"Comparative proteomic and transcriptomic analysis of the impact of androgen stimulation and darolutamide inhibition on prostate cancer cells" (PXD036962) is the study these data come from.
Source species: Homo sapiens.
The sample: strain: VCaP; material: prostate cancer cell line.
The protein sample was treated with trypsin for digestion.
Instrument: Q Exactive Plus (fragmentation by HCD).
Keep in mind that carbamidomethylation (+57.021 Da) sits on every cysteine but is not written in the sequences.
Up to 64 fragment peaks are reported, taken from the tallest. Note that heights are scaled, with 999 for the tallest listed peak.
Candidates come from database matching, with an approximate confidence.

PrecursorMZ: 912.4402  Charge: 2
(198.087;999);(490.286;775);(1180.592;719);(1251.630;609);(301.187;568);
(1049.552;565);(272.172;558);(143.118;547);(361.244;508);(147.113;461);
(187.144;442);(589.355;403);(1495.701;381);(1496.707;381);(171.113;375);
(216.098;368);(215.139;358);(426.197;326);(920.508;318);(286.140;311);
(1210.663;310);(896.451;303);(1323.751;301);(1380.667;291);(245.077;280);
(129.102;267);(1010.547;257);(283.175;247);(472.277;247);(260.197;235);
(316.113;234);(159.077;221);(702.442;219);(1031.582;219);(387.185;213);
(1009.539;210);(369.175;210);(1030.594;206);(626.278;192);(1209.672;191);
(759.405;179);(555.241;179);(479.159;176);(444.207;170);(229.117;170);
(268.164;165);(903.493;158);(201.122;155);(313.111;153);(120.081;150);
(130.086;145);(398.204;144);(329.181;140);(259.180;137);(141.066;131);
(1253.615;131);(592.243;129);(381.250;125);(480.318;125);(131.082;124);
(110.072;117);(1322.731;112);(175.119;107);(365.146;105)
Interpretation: GTGLDEAMEW[Dioxidation]LVETLK (confidence 90%)
Modifications: dioxidation on W10
Chemical formula: C79H126N18O29S
Monoisotopic mass: 1822.8659 Da
Mass error: -0.0 ppm
Bond coverage: 14 of 15
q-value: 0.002
From protein: ADP-ribosylation factor-like protein 1 (ARL1, P40616)
Position in protein: 163-178
Protein's organism: Homo sapiens
Precursor neutral mass: 1822.866 Da
Peak annotations:
129.102 y1-H2O
130.086 y1-NH3
131.082 a2
141.066 b2-H2O
143.118 internal-GL-CO
147.113 y1
159.077 b2
171.113 internal-GL
187.144 internal-TL-CO
198.087 b3-H2O
201.122 internal-LD-CO
215.139 internal-TL
216.098 b3
229.117 internal-LD
245.077 internal-DE
260.197 y2
286.140 internal-GLD
301.187 a4
316.113 internal-DEA
329.181 b4
361.244 y3
387.185 internal-TGLD
426.197 b5-H2O
444.207 b5
472.277 y4-H2O
479.159 internal-MEW[Dioxidation]
490.286 y4
555.241 b6-H2O
589.355 y5
592.243 internal-MEW[Dioxidation]L
626.278 b7-H2O
702.442 y6
920.508 y7
1049.552 y8
1180.592 y9
1251.630 y10
1380.667 y11
1495.701 y12
1496.707 y12 13C